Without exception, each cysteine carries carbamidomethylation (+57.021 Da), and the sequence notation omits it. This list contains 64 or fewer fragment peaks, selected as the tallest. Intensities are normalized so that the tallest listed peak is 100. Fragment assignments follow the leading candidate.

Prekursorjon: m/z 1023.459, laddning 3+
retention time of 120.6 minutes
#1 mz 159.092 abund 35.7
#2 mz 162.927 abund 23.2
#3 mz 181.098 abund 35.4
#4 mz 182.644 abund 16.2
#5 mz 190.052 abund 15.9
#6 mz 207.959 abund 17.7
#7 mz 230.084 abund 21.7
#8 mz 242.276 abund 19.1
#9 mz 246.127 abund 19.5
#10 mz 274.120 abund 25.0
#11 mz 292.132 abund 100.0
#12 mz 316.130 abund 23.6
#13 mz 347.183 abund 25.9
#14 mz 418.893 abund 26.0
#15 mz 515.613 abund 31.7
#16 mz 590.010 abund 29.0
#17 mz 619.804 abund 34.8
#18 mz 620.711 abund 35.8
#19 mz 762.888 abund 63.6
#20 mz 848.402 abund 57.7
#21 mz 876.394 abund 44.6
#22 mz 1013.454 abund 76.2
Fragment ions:
292.132: y2 +CL
876.394: b7
1013.454: b8 +H
762.888: b14^2+
274.120: y2-H2O
316.130: int WE
159.092: imm(W)
Rank 1: MRECISVHVGQAGVQMGNACWELYCL
Probability: 0.60
Other possibilities: other, 0.40
Neutral mass: 3067.355 Da

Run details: The study asks how the proteome of the anoxia-tolerant crucian carp responds to anoxia and reoxygenation. Brain, heart and liver from fish kept in normoxia, five days of anoxia, or five days of anoxia plus one day of reoxygenation (six fish per group) were analysed by label-free proteomics. Sample details: organism: Carassius carassius. Enzymatic digestion was performed using trypsin. The mass spectrometer used for acquisition was Q Exactive.